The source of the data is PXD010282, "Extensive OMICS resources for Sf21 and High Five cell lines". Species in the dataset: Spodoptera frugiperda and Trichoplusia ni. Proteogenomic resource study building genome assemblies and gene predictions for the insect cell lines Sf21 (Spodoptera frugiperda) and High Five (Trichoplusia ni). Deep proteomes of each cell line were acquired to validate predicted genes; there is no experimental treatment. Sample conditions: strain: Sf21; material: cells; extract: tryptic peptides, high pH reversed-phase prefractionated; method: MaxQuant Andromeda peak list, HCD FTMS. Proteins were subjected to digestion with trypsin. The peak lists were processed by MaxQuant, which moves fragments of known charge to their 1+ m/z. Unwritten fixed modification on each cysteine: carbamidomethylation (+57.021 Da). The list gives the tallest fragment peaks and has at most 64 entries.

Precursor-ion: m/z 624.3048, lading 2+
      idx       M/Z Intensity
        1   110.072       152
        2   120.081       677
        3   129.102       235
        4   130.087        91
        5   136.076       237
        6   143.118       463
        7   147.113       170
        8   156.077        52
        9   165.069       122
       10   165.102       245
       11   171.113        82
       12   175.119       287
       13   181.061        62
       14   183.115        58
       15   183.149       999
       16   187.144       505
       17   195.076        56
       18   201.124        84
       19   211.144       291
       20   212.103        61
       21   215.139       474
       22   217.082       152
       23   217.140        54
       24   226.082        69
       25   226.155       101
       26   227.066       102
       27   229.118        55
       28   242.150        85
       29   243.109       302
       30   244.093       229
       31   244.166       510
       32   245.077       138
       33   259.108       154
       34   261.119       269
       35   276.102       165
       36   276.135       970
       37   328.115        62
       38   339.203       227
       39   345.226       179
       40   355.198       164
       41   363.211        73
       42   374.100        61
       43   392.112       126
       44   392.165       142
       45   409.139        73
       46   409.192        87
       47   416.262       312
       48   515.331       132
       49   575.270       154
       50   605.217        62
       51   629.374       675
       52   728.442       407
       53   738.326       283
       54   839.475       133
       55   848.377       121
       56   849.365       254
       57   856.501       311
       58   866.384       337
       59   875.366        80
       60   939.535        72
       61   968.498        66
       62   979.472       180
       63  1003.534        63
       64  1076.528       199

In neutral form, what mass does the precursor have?
1246.595 Da [(m/z − 1.00728) × 2].

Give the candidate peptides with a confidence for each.
DEM[Oxidation]QVNVAGLR - almost certain

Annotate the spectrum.
y(6): 629.37
y(7): 728.44
y(4): 416.26
y(8): 856.50
y(1): 175.12
y(3): 345.23
a(2): 217.08
b(2): 245.08
y(8)-NH3: 839.48
y(5): 515.33
b(3): 392.11
b(2)-H2O: 227.07
internal AGL: 242.15
y(9)-CH4SO: 939.54
y(9): 1003.53
b(3)-CH4SO: 328.12
b(3)-H2O: 374.10